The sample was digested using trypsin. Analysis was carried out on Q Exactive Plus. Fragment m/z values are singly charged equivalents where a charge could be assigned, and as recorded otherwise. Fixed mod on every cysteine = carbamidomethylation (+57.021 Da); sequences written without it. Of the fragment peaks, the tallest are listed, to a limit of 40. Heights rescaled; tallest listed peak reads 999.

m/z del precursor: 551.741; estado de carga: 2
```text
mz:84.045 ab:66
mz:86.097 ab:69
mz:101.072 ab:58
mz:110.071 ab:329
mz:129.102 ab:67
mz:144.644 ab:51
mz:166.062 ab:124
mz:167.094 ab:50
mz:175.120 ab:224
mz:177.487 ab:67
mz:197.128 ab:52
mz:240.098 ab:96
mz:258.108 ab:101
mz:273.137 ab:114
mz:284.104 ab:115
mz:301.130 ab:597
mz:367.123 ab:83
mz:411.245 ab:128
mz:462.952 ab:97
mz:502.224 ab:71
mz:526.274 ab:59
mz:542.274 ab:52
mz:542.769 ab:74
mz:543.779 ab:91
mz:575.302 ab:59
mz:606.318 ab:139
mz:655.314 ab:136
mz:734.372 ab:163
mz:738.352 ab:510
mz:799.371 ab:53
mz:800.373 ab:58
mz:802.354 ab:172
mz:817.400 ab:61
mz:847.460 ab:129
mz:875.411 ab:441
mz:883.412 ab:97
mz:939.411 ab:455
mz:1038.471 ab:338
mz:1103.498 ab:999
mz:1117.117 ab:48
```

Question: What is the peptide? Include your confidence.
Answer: YHM[Oxidation]EDVHR, almost certain, 99%

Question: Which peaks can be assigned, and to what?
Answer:
  175.120 y1
  411.245 y3
  526.274 y4
  655.314 y5
  802.354 y6
  939.411 y7
  301.130 b2
  738.352 y6-CH4SO
  875.411 y7-CH4SO
  273.137 a2
  84.045 imm E-H2O
  110.071 imm H

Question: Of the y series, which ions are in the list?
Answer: y1, y3, y4, y5, y6 and y7.